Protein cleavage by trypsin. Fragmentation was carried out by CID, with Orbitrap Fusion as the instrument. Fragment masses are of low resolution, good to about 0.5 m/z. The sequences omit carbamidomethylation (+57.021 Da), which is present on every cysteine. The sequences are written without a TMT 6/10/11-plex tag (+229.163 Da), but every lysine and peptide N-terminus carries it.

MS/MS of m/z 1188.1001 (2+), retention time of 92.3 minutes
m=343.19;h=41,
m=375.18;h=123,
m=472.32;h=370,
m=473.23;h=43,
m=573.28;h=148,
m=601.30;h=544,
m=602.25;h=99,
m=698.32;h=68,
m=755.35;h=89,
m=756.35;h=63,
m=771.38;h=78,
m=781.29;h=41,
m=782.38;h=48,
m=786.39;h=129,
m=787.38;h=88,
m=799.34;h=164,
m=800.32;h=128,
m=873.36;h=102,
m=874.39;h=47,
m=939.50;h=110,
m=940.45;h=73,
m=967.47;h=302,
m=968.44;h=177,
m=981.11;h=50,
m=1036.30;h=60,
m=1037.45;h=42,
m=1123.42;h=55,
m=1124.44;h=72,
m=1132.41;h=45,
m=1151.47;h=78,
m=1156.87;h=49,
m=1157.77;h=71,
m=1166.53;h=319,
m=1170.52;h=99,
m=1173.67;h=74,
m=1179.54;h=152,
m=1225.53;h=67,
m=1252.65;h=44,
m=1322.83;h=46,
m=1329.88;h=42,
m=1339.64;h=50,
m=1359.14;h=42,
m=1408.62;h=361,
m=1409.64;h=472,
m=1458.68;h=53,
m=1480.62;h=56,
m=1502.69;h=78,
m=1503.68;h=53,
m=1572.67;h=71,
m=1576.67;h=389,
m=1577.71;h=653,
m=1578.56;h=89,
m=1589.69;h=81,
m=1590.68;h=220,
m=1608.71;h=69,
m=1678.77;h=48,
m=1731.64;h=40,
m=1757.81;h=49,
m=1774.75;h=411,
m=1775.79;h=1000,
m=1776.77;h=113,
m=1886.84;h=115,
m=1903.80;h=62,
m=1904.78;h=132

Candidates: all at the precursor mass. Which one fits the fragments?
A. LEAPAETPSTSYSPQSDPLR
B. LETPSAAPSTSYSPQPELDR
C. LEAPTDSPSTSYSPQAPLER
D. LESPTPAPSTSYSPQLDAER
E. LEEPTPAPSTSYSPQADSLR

E. How many b and y ions does each candidate match? 3 for A, 4 for B, 3 for C, 4 for D and 20 for E.

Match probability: 0.99
Assignments: 343.19 (b1), 375.18 (y3), 472.32 (b2), 573.28 (a3), 601.30 (b3), 602.25 (b3 iso1), 698.32 (b4), 771.38 (a5), 781.29 (b5-H2O), 782.38 (b5-NH3), 786.39 (y7), 799.34 (b5), 873.36 (y8), 874.39 (y8 iso1), 939.50 (a7), 967.47 (b7), 968.44 (b7 iso1), 1123.42 (y10), 1151.47 (b9), 1252.65 (b10), 1339.64 (b11), 1408.62 (y13), 1502.69 (b12), 1503.68 (b12 iso1), 1572.67 (b13-NH3), 1576.67 (y15), 1589.69 (b13), 1757.81 (y17-NH3), 1774.75 (y17), 1886.84 (y18-NH3), 1903.80 (y18)